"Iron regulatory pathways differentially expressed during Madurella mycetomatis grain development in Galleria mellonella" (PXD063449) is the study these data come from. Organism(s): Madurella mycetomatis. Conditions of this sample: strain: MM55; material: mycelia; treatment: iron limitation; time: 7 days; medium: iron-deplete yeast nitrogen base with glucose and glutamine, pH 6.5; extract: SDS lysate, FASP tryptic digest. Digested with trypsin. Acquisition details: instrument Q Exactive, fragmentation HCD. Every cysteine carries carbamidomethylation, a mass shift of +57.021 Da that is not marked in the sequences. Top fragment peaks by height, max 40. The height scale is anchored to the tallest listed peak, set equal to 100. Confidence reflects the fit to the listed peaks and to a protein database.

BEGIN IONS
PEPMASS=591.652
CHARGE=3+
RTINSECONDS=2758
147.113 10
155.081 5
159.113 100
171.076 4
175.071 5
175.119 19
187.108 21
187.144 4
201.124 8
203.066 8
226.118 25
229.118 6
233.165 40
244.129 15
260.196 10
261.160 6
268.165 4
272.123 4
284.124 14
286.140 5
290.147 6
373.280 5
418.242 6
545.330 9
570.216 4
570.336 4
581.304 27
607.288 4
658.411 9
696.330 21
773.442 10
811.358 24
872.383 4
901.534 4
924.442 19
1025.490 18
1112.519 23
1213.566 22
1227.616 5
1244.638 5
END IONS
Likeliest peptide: SVGSVVNNDKDIGDLLK [very strong, 99%]
Chemical formula: C75H129N21O28
Intensity explained: 46%
Bonds covered: 10 of 16
Precursor neutral mass: 1771.934 Da
Peptide ends: one end was not made by the enzyme
Residues the ladder does not order: S1-V2, S4-V6, N7-D9, G13-D14
What each peak is: 147.11 is y1, 159.11 is a2, 187.11 is b2, 187.14 is y3²⁺, 201.12 is DI-CO internal, 226.12 is b3-H2O, 229.12 is DI internal, 244.13 is b3, 260.20 is y2, 286.14 is DIG internal, 373.28 is y3, 545.33 is y5, 658.41 is y6, 773.44 is y7, 901.53 is y8, 1227.62 is y11-NH3, 1244.64 is y11